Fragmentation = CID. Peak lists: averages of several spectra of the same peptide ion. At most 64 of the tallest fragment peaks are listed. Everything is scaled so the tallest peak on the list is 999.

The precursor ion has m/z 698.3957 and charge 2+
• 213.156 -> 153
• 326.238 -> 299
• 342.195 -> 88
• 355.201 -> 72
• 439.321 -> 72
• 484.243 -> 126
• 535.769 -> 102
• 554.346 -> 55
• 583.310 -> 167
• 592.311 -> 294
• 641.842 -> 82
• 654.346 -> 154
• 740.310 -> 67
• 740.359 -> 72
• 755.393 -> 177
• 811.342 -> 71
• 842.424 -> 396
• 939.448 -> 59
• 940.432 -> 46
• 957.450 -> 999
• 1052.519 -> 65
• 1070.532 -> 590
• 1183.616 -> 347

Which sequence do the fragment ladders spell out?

The neutral mass of the precursor (m/z 698.3957, 2+) is 1394.777 Da.

y series from the C-terminal end, starting value H2O + H+ (19.018):
y 355.201: +336.183 = an unread stretch
y 484.243: +129.042 = E
y 583.310: +99.067 = V
y 654.346: +71.036 = A
y 755.393: +101.047 = T
y 842.424: +87.031 = S
y 957.450: +115.026 = D
y 1070.532: +113.082 = L/I
y 1183.616: +113.084 = L/I
What remains between the final y ion and the whole peptide (MH+)? 212.17 = a gap consistent with L/I + V

Start at 1.007 (a proton) and follow the b series from the N-terminus:
b2 213.156: +212.149 = a gap consistent with L/I + V
b3 326.238: +113.082 = L/I
b4 439.321: +113.083 = L/I
b5 554.346: +115.025 = D

Sequence with mass gaps: [212.149]LLDSTAVE[336.183]. Each L may be isoleucine.

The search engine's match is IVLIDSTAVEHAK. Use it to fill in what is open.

Gap 212.149 -> IV (212.152)
Gap 336.183 -> HAK (336.191)
The whole peptide comes to 1394.777 Da, against 1394.777 measured.

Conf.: 0.99
Annotated peaks:
| m/z | ion |
|---|---|
| 355.201 | y3 |
| 484.243 | y4 |
| 583.310 | y5 |
| 654.346 | y6 |
| 755.393 | y7 |
| 842.424 | y8 |
| 957.450 | y9 |
| 1070.532 | y10 |
| 535.769 | y10 2+ |
| 1183.616 | y11 |
| 592.311 | y11 2+ |
| 641.842 | y12 2+ |
| 213.156 | b2 |
| 326.238 | b3 |
| 439.321 | b4 |
| 554.346 | b5 |
| 1052.519 | y10-H2O |
| 342.195 | internal LID |